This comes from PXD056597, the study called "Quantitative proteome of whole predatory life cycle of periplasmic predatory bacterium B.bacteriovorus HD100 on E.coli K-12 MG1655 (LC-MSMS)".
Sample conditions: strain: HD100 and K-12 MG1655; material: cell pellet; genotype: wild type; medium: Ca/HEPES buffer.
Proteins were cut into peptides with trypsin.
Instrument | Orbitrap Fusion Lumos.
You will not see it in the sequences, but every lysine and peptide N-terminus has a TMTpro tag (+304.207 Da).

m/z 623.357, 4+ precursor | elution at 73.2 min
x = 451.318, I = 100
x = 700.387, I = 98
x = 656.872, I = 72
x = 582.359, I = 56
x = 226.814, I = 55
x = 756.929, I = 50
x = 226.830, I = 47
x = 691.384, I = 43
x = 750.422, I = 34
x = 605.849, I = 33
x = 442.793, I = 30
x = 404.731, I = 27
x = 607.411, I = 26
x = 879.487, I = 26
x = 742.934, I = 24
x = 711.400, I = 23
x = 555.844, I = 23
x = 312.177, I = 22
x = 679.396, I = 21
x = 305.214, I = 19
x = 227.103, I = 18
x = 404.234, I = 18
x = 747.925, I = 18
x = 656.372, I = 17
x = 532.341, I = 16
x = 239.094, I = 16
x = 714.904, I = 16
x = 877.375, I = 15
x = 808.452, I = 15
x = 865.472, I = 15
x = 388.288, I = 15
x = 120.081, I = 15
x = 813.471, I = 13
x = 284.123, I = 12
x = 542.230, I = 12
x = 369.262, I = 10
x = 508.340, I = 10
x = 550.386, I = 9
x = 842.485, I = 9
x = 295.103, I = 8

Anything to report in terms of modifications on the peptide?
Nope.

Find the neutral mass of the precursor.
2489.399 Da, calculated as (m/z − 1.00728) × 4.

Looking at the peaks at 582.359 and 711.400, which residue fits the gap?
gap=129.041; residue=glutamate (E); residue mass=129.043

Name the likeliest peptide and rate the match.
KFPESDSILGPEMK
Confidence: 0.99
Competing matches: none

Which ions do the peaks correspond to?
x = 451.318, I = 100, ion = y1
x = 700.387, I = 98, ion = b7^2
x = 656.872, I = 72, ion = b6^2
x = 582.359, I = 56, ion = y2
x = 226.814, I = 55, ion = unknown
x = 756.929, I = 50, ion = b8^2
x = 226.830, I = 47, ion = unknown
x = 691.384, I = 43, ion = b7-H2O^2
x = 750.422, I = 34, ion = unknown
x = 605.849, I = 33, ion = unknown
x = 442.793, I = 30, ion = b2^2
x = 404.731, I = 27, ion = y4^2
x = 607.411, I = 26, ion = unknown
x = 879.487, I = 26, ion = unknown
x = 742.934, I = 24, ion = unknown
x = 711.400, I = 23, ion = y3
x = 555.844, I = 23, ion = b4^2
x = 312.177, I = 22, ion = unknown
x = 679.396, I = 21, ion = unknown
x = 305.214, I = 19, ion = intact tag
x = 227.103, I = 18, ion = int(PE)
x = 404.234, I = 18, ion = unknown
x = 747.925, I = 18, ion = b8-H2O^2
x = 656.372, I = 17, ion = unknown
x = 532.341, I = 16, ion = unknown
x = 239.094, I = 16, ion = unknown
x = 714.904, I = 16, ion = unknown
x = 877.375, I = 15, ion = unknown
x = 808.452, I = 15, ion = y4
x = 865.472, I = 15, ion = y5
x = 388.288, I = 15, ion = unknown
x = 120.081, I = 15, ion = imm. F
x = 813.471, I = 13, ion = b9^2
x = 284.123, I = 12, ion = int(GPE)
x = 542.230, I = 12, ion = unknown
x = 369.262, I = 10, ion = b1^2
x = 508.340, I = 10, ion = unknown
x = 550.386, I = 9, ion = unknown
x = 842.485, I = 9, ion = unknown
x = 295.103, I = 8, ion = unknown

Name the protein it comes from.
Carbamoyl-phosphate synthase (carB, Q6MPJ5), residues 890 to 903.

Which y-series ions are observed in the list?
y1, y2, y3, y4 and y5.

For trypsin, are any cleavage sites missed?
1 missed: after K1.

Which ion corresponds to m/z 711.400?
The peak at m/z 711.400 is y3: the last 3 residues (EMK), charge 1+.